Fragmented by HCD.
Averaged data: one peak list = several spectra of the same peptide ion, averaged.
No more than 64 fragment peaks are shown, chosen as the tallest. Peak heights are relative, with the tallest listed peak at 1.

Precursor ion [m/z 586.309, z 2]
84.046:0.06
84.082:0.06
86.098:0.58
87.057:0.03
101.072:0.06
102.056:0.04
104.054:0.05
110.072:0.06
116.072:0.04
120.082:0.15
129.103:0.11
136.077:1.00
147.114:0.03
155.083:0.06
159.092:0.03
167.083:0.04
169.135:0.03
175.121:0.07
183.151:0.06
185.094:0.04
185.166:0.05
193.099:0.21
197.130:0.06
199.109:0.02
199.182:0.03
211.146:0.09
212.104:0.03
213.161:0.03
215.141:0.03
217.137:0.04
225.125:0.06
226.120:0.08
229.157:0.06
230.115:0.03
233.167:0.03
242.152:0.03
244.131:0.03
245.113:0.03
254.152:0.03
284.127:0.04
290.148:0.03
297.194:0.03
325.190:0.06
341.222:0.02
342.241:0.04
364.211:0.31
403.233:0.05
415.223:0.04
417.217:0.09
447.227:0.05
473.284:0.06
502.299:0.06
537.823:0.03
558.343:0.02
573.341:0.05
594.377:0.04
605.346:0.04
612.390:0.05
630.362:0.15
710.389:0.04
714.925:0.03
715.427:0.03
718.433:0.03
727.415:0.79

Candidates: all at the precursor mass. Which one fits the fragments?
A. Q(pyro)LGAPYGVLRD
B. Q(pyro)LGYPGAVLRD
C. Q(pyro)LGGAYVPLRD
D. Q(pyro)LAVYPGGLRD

B fits best. A count of matched b and y ions gives 4 for A, 8 for B, 4 for C and 3 for D.

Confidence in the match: 99%
Fragment annotation:
y2 290.148
y3 403.233
y4 502.299
y5 573.341
y6 630.362
y7 727.415
y7++ 364.211
b2 225.125
y7-NH3 710.389
a1 84.046
a2 197.130
a3 254.152
int PG 155.083
int VL-CO 185.166
int VL 213.161
int PGA 226.120
int PGAV 325.190
int GAVL 341.222
int PGAVLR 594.377
L/I immonium 86.098
Y immonium 136.077